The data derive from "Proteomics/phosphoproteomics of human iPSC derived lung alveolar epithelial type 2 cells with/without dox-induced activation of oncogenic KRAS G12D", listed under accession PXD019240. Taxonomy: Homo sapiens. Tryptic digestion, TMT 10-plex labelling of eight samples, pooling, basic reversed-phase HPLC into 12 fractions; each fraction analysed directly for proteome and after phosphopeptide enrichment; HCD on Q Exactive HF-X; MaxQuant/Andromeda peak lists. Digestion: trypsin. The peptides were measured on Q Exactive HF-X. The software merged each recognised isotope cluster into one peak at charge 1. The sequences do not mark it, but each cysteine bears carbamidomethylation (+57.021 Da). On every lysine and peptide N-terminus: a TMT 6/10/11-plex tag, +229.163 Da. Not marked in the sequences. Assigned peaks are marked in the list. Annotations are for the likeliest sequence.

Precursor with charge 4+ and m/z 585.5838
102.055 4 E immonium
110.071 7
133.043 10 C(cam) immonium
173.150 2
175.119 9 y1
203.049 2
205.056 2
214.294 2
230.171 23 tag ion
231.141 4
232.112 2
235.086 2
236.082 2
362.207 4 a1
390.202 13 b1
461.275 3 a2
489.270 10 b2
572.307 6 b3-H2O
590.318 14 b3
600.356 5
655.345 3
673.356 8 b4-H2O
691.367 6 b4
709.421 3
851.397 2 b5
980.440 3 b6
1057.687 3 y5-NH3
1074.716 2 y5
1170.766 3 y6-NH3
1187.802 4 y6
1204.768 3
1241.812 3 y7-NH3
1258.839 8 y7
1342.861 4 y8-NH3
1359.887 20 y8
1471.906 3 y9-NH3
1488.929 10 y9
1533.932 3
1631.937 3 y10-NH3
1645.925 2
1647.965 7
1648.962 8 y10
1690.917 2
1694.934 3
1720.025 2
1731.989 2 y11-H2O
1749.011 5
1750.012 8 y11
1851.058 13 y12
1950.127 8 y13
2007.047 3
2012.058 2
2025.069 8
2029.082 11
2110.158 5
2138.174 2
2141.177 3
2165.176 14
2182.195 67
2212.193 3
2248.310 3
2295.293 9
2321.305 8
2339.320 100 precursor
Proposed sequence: CVTTCETALKQGKR [0.99]
Modified residues: only the fixed ones; Formula: C90[13C]12H178N25[15N]3O29S2; Theoretical neutral mass: 2338.3070 Da; Precursor mass error: -0.4 ppm; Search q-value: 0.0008; Source protein: Bifunctional polynucleotide phosphatase/kinase (PNKP, Q96T60); Residues: 405-418; Species: Homo sapiens; Residues the ladder does not order: K10-K13